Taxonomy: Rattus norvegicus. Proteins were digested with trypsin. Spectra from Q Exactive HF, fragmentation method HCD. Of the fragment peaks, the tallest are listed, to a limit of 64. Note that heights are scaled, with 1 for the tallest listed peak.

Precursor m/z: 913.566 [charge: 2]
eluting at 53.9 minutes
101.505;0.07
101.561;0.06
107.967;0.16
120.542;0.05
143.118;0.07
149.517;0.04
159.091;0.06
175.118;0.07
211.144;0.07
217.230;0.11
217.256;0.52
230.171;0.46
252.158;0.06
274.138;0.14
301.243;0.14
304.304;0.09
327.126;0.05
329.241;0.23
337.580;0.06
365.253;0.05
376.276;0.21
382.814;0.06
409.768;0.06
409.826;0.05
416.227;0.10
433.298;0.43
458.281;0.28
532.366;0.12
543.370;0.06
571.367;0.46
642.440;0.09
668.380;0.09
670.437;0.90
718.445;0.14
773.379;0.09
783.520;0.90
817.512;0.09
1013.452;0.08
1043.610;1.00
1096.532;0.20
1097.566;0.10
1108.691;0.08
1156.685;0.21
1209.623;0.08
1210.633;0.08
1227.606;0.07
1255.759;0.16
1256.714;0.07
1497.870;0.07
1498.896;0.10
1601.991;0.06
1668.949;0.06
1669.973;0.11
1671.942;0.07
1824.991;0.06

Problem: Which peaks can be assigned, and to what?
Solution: y(1) (376.28), y(2) (433.30), y(3) (532.37), y(4) (718.45), y(5) (817.51), y(7) (1043.61), y(8) (1156.69), y(9) (1255.76), b(1) (329.24), b(2) (458.28), b(3) (571.37), b(4) (670.44), b(5) (783.52), b(8) (1108.69), a(1) (301.24), a(3) (543.37), a(4) (642.44), internal IP (211.14), imm. W (159.09), whole tag (230.17)

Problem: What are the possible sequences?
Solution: [TMT6plex]-VELVIPEVWVGK[TMT6plex]
Assignment confidence: 99%

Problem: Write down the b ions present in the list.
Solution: b1, b2, b3, b4, b5 and b8.